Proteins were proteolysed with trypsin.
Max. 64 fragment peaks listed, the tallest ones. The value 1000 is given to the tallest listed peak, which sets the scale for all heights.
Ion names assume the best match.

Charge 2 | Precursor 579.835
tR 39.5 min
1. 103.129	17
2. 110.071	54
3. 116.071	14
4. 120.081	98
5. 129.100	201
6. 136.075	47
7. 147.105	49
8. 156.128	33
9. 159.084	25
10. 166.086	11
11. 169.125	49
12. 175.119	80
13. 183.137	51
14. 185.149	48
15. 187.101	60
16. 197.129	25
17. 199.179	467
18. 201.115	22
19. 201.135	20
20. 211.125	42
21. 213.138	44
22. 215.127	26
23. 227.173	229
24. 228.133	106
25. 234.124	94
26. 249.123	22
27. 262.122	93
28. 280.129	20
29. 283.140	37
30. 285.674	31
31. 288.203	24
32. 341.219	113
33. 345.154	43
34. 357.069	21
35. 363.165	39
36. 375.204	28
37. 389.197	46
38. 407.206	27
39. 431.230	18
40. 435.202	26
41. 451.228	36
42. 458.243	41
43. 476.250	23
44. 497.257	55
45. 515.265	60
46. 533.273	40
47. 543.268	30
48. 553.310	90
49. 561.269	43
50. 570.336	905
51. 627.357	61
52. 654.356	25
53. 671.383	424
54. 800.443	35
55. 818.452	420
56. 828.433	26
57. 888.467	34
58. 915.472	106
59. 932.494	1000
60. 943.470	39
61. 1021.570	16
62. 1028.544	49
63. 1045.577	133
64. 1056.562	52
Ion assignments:
y(1) 175.119
y(2) 288.203
y(5) 570.336
y(5)++ 285.674
y(6) 671.383
y(7) 818.452
y(8) 932.494
y(9) 1045.577
b(2) 227.173
b(3) 341.219
y(5)-NH3 553.310
y(6)-NH3 654.356
y(7)-H2O 800.443
y(8)-NH3 915.472
y(9)-NH3 1028.544
a(2) 199.179
internal-LN 228.133
internal-FT 249.123
internal-PGQ 283.140
internal-NFT-H2O 345.154
internal-NFT 363.165
internal-LNF 375.204
internal-LNFT 476.250
F immonium 120.081
First choice: ILNFTPGQLR, secure
PTMs: none
Molecular formula: C53H87N15O14
Intensity explained: 73%
Bond coverage: 7 of 9
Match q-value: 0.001
Order taken from the database: P6-Q8